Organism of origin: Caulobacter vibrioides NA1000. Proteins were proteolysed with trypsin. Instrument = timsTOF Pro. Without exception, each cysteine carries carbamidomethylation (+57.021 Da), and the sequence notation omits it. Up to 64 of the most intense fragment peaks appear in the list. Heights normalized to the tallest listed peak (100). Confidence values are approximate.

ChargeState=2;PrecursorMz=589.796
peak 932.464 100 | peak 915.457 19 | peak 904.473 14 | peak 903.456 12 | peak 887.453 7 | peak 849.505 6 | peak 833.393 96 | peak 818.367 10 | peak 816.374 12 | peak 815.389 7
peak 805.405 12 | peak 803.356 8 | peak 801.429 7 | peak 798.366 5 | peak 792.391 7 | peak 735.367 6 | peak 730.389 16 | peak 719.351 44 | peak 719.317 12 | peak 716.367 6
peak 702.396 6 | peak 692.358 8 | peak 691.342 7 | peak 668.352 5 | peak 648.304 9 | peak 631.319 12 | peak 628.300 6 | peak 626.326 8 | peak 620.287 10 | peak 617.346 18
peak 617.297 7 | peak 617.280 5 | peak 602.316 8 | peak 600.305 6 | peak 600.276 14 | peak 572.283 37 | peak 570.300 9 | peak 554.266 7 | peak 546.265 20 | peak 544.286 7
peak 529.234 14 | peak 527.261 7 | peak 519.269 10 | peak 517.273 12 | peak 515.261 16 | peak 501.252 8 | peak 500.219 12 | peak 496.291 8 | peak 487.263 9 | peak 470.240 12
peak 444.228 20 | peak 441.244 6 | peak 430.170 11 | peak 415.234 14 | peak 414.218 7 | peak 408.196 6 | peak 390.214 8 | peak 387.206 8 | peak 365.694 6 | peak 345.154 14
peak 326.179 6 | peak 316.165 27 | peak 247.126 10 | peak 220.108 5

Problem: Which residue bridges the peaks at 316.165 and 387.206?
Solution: The peaks are 71.041 apart, matching alanine (A) with residue mass 71.037.

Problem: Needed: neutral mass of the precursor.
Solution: 1177.577 Da = 2 × (m/z − 1.00728).

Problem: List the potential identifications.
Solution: MALAGAGFNVVE
How sure: confident

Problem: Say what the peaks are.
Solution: 247.13 -> y2 | 316.17 -> b3 | 387.21 -> b4 | 444.23 -> b5 | 515.26 -> b6 | 544.29 -> a7 | 554.27 -> b7-H2O | 572.28 -> b7 | 719.35 -> b8 | 735.37 -> y7 | 792.39 -> y8 | 815.39 -> b9-H2O | 816.37 -> b9-NH3 | 833.39 -> b9 | 915.46 -> b10-NH3 | 932.46 -> b10

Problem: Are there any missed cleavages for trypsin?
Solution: None were missed.

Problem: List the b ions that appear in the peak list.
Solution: b3, b4, b5, b6, b7, b8, b9 and b10.